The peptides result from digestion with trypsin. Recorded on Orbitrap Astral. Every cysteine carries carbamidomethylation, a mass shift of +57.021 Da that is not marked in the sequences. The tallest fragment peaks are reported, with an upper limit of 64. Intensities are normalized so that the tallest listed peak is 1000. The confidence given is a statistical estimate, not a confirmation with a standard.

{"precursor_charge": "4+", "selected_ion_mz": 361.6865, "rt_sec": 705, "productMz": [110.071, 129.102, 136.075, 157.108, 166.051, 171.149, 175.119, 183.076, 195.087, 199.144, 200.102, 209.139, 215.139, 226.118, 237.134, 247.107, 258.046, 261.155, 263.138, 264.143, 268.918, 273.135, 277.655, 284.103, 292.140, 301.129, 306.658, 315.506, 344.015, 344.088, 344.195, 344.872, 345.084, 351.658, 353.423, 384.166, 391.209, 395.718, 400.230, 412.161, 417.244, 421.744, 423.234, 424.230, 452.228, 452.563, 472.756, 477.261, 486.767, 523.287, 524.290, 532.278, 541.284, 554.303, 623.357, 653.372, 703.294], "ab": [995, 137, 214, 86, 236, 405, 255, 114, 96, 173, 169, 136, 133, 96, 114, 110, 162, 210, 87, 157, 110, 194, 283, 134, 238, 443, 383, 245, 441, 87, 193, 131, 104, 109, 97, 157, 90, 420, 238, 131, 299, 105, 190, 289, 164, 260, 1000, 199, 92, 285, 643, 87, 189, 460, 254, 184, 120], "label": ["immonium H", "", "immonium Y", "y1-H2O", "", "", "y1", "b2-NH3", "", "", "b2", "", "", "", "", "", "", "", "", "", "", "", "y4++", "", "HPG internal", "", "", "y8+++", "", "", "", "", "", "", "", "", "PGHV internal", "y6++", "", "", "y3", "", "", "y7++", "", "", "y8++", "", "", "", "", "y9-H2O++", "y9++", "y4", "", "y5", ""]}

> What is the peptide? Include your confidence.
AQYHPGHVHIER
Match probability: 99%

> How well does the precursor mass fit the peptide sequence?
The mass error is +0.1 ppm, as the calculated m/z is 361.6865.

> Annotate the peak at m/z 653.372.
The peak at m/z 653.372 comes from y5, that is, the last 5 residues (VHIER), charge 1+.

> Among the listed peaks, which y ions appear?
y1, y3, y4, y5, y6, y7, y8 and y9.

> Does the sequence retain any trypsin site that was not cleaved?
None.